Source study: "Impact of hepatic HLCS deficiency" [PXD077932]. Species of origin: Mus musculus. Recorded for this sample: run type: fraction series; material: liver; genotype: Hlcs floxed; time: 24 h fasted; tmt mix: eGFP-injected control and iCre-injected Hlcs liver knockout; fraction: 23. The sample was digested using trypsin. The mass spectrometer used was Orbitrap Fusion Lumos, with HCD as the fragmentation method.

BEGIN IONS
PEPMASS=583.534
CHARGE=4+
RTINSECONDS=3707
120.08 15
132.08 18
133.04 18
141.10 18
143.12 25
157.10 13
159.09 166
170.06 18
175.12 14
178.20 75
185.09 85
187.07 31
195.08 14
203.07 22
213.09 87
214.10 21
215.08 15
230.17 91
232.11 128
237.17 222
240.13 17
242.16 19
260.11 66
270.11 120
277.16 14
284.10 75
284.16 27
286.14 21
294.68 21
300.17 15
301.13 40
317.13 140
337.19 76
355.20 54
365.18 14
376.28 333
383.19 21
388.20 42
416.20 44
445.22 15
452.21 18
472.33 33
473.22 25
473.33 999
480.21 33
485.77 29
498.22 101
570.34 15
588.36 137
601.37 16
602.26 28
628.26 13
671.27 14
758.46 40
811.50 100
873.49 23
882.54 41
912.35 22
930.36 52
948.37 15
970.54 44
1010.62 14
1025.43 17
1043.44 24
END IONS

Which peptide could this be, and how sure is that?
C[+57.0215]VGVGESDGSIWNPDGIDPK[+229.1629]
How sure: 99%
Close rivals: none

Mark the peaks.
y2 at 473.33 | y1 at 376.28 | y2++ at 237.17 | immonium W at 159.09 | b3 at 317.13 | y3 at 588.36 | a2 at 232.11 | int PDG at 270.11 | int PDGID at 498.22 | whole tag at 230.17 | int PD at 213.09 | int PD-CO at 185.09 | b2 at 260.11 | b10-H2O at 930.36 | b4 at 416.20 | y7 at 970.54 | a4 at 388.20 | int WN at 301.13 | y5 at 758.46 | int GE at 187.07 | y7++ at 485.77 | b6 at 602.26 | b5 at 473.22 | b11-H2O at 1043.44 | y6 at 873.49 | int SD at 203.07 | int PDGI at 383.19 | int VGE at 286.14 | y3++ at 294.68 | a1 at 133.04 | b10 at 948.37 | y3-H2O at 570.34 | a5 at 445.22 | int IW at 300.17 | int VG at 157.10